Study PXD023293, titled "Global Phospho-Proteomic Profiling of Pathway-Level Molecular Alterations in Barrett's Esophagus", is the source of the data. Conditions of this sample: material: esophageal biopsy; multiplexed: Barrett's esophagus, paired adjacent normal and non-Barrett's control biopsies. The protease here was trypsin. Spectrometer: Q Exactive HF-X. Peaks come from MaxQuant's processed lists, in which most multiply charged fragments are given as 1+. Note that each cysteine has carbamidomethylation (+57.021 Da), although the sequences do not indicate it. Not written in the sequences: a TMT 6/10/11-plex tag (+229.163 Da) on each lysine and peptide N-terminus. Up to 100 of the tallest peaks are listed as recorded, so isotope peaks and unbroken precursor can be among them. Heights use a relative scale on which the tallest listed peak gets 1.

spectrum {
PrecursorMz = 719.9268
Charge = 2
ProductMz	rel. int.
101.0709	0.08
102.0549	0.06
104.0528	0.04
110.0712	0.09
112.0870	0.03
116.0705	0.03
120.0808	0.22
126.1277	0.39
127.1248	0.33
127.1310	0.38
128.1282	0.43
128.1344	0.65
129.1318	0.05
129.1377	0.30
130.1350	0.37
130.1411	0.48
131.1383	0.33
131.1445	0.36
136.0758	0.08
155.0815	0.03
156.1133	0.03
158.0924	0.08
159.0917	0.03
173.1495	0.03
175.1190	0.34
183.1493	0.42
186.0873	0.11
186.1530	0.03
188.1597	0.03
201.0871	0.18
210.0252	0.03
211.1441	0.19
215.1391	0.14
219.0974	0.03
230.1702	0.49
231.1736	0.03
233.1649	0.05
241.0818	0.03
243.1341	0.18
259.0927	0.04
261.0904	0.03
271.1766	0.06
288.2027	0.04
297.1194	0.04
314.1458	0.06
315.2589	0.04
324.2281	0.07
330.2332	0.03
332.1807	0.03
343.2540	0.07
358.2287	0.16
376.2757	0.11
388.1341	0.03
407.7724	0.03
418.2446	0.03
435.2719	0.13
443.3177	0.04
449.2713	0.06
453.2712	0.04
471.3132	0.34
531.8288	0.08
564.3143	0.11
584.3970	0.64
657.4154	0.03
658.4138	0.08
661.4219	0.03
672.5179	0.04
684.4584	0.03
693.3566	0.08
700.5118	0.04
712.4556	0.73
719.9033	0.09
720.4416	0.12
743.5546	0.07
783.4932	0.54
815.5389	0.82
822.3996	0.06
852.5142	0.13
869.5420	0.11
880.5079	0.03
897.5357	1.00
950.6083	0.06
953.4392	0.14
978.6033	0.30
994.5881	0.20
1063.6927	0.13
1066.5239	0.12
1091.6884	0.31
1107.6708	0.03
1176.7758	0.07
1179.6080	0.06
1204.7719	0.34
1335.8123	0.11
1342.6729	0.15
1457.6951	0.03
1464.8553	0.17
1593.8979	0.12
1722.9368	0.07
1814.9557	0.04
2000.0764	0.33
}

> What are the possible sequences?
QLLQANPILEA
How sure: 98%

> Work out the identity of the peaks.
897.5357,b6
712.4556,b4
128.1344,tag reporter
584.3970,b3
783.4932,b5
230.1702,whole tag
130.1411,tag reporter
128.1282,tag reporter
126.1277,tag reporter
127.1310,tag reporter
130.1350,tag reporter
131.1445,tag reporter
471.3132,b2
131.1383,tag reporter
127.1248,tag reporter
129.1377,tag reporter
994.5881,b7
201.0871,y2-H2O
358.2287,b1
869.5420,a6
101.0709,immonium Q
324.2281,int(PIL)
102.0549,immonium E
314.1458,int(QAN)
129.1318,tag reporter
443.3177,a2
453.2712,int(PILE)
332.1807,y3
330.2332,a1
880.5079,b6-NH3
684.4584,a4
231.1736,whole tag isotope
1107.6708,b8
219.0974,y2

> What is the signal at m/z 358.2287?
The ion observed at m/z 358.2287 is b1. It represents the first residue (Q), charge 1+.